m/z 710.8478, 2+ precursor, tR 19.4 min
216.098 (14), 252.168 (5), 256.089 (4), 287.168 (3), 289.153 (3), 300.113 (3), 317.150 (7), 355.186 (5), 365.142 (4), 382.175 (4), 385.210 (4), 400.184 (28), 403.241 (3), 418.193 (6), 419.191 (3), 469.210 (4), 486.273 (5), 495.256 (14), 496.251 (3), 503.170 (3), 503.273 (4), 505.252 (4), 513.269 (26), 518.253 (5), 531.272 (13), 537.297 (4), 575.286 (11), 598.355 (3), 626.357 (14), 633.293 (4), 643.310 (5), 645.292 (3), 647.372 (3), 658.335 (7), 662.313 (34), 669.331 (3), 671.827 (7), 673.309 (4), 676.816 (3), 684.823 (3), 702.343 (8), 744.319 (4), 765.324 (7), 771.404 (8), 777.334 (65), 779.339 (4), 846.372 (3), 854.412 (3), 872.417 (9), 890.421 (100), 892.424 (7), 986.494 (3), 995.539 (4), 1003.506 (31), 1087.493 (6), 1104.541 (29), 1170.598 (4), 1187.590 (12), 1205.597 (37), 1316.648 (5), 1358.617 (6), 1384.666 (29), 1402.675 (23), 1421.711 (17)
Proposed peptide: SQTTILDSGDQQK
Estimated confidence: confident
Could also be: none found
Mods: none | Chemical formula: C57H97N17O25 | Precursor mass error: -2.2 ppm | Bond coverage: 8 of 12 | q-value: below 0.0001
Assignments:
ion	m/z
y8	890.421
y7	777.334
y11	1205.597
y6	662.313
y9	1003.506
y10	1104.541
b4-H2O	400.184
b5-H2O	513.269
b6-H2O	626.357
b2	216.098
b5	531.272
y11-H2O	1187.590
y5	575.286
y8-H2O	872.417
prec-NH3++	702.343
b3	317.150
y12-H2O++	658.335
b4	418.193
y4	518.253
y12-NH3	1316.648
y9-NH3	986.494
y6-NH3	645.292
a3	289.153

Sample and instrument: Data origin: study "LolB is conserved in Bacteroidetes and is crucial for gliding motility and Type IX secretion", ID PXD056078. The sample was sourced from Flavobacterium johnsoniae. The peptides come from proteins digested with trypsin. The instrument used was timsTOF Pro.